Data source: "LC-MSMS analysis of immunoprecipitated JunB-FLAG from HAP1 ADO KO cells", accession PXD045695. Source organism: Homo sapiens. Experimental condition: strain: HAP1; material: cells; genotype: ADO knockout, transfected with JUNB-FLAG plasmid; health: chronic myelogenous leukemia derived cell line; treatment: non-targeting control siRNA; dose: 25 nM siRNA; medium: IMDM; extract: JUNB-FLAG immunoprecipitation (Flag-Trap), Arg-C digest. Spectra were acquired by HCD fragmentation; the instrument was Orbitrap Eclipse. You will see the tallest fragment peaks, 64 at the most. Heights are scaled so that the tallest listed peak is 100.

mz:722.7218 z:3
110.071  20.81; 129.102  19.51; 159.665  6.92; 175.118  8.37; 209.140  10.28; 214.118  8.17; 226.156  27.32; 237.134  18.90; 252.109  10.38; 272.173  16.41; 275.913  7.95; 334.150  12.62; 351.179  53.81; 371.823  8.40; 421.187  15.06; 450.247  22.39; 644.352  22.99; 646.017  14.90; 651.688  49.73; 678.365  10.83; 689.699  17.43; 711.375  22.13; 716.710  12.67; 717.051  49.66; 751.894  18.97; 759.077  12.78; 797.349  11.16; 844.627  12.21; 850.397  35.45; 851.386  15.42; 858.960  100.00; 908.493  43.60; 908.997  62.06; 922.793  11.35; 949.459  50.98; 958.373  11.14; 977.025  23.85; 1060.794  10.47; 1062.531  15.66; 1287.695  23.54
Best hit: VNHVTLSQPKIVKWDRDM
Assignment confidence: very high
Other contenders: nothing close
Modified residues: none | Elemental formula: C96H156N28O27S | Order taken from the database: T5-L6, S7-Q8, P9-I11, K13-D15, R16-M18
Ions assigned:
m/z 110.07: imm(H)
m/z 209.14: internal-HV-CO
m/z 214.12: b2
m/z 226.16: internal-PK
m/z 237.13: internal-HV
m/z 252.11: internal-NH
m/z 334.15: b3-NH3
m/z 351.18: b3
m/z 421.19: y3
m/z 450.25: b4
m/z 644.35: y10++
m/z 651.69: y16+++
m/z 689.70: y17+++
m/z 717.05: p-NH3+++
m/z 751.89: y12++
m/z 850.40: y6
m/z 858.96: y14++
m/z 908.49: y15++
m/z 909.00: y15++ isotope
m/z 949.46: y7
m/z 977.03: y16++
m/z 1287.70: y10